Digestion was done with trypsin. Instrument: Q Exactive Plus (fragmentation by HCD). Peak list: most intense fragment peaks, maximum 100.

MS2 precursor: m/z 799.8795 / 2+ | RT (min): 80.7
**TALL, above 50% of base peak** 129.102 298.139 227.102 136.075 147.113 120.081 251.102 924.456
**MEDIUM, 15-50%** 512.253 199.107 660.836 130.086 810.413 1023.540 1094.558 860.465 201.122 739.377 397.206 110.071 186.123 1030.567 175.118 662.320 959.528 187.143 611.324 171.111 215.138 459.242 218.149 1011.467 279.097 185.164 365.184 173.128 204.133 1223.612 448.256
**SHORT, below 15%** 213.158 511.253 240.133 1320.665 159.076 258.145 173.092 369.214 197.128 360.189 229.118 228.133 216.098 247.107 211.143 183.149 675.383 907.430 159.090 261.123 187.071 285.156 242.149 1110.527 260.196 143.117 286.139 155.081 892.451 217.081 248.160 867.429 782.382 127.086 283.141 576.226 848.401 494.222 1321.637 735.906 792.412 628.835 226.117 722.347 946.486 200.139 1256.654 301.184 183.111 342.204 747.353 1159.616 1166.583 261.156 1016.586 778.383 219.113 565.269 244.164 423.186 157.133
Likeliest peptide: DYPEAVNAQVFM[Oxidation]AK [very high, 99%]
Molecular formula: C71H107N17O23S | Theoretical neutral mass: 1597.7446 Da | Cleavages seen: 12 of 13
Peak annotations:
ion	m/z
immonium F	120.081
y1-H2O+	129.102
y1-NH3+	130.086
immonium Y	136.075
y1+	147.113
y2-H2O+	200.139
y2-NH3+	201.122
y2+	218.149
a2+	251.102
b2+	279.097
internal AVN	285.156
internal PEA	298.139
y3-CH4SO+	301.184
y3+	365.184
y7-NH3++	397.206
y4-CH4SO+	448.256
internal PEAVN	511.253
y4+	512.253
b5+	576.226
y5+	611.324
y12-CH4SO++	628.835
y12++	660.836
y6-CH4SO+	675.383
y6-NH3+	722.347
y6+	739.377
y7+	810.413
y8-CH4SO+	860.465
y8-NH3+	907.430
y8+	924.456
y9-CH4SO+	959.528
y9+	1023.540
y10-CH4SO+	1030.567
y10+	1094.558
y11+	1223.612
y12-CH4SO+	1256.654
y12+	1320.665